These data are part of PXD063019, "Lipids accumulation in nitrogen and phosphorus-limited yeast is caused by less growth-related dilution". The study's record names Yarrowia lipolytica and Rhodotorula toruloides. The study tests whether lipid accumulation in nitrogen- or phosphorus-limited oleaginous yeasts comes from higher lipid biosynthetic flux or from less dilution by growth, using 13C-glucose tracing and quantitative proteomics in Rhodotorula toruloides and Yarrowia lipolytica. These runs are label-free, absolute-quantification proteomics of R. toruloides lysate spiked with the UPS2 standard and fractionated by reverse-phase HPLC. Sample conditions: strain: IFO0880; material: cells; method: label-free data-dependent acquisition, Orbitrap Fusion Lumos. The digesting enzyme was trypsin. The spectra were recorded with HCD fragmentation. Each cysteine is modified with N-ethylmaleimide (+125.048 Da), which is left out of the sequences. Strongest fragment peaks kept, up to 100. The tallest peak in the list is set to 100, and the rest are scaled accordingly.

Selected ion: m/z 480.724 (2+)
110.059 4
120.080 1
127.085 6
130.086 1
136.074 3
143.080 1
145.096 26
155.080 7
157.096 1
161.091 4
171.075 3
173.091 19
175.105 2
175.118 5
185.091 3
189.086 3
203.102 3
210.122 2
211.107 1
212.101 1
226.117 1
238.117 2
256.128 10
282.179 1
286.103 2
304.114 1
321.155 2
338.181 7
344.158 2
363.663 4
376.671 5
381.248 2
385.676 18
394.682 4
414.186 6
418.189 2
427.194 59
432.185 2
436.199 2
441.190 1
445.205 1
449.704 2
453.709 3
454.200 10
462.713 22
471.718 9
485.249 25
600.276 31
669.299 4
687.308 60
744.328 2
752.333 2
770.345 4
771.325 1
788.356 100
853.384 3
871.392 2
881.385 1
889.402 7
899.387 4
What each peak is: 175.118: y1 +R, 338.181: y2 +Y, 485.249: y3 +F, 600.276: y4 +D, 687.308: y5 +S, 344.158: y5^2, 788.356: y6 +T, 394.682: y6^2, 889.402: y7 +T, 445.205: y7^2, 173.091: b2 +AT, 321.155: y2-NH3, 669.299: y5-H2O, 770.345: y6-H2O, 771.325: y6-NH3, 385.676: y6-H2O^2, 871.392: y7-H2O, 436.199: y7-H2O^2, 155.080: b2-H2O, 256.128: b3-H2O, 145.096: a2, 471.718: parent-H2O^2, 161.091: int(TS-CO), 171.075: int(TS-H2O), 175.105: int(TT-CO), 185.091: int(TT-H2O), 189.086: int(TS), 203.102: int(TT), 286.103: int(TSD-H2O), 304.114: int(TSD), 120.080: F immonium, 136.074: Y immonium
Suggested sequence: ATTSDFYR (almost certain, 99%)
PTMs: none
Molecular formula: C42H61N11O15
Calculated mass: 959.4349 Da
Intensity explained: 71%
Cleavages seen: 7 of 7
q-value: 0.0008
Stretches of unproven order: none